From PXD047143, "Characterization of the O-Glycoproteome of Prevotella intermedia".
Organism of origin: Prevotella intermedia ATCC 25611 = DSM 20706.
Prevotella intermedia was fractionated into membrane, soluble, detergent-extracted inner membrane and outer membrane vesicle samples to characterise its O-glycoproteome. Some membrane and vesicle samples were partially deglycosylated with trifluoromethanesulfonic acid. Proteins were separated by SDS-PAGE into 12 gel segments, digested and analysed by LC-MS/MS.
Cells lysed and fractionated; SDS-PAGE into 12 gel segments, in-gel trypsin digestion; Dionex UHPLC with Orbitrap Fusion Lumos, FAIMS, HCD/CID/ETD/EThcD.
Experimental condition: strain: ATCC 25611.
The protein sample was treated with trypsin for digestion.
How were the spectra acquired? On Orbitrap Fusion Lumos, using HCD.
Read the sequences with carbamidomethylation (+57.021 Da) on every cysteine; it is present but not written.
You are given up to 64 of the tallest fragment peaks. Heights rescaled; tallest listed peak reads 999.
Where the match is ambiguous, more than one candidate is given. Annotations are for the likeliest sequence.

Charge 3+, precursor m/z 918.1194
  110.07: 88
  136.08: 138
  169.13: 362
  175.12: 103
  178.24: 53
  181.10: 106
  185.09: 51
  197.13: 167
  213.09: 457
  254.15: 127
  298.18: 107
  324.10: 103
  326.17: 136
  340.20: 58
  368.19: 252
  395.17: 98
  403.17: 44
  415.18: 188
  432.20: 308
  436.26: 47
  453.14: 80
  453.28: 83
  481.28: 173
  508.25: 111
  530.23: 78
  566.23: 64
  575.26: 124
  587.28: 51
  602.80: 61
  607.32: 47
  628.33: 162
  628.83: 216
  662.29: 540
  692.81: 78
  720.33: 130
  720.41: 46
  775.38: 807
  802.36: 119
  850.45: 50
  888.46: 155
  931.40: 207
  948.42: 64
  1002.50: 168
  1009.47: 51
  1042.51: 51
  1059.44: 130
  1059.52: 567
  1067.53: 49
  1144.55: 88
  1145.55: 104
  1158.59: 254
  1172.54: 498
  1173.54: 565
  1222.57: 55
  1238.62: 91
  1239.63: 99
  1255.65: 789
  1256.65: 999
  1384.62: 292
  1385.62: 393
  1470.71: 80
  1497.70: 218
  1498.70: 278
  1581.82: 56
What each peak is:
y1 +R 175.12
y3 +PC 432.20
y10 1158.59
y11 +P 1255.65
y11++ 628.33
b2 +YC 324.10
b3 +E 453.14
b4 +L 566.23
b6 +VH 802.36
b7 +E 931.40
b8++ +Q 530.23
b9 +L 1172.54
b11 +PD 1384.62
b11++ 692.81
b12 +I 1497.70
y3-NH3 415.18
y11-NH3 1238.62
a9 1144.55
int. LPD 326.17
int. HEQ 395.17
int. CEL 403.17
int. HEQL 508.25
Imm-H 110.07
Imm-Y 136.08
y11++ 13C 628.83
a9 13C 1145.55
b9 13C 1173.54
y11-NH3 13C 1239.63
y11 13C 1256.65
b11 13C 1385.62
b12 13C 1498.70
Call: YCELVHEQLPDIPIGNILSEPCR - very high
Calculated monoisotopic mass: 2751.3360 Da; Mass error: +0.1 ppm; Bond coverage: 12 of 22; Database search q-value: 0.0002; Species: Prevotella intermedia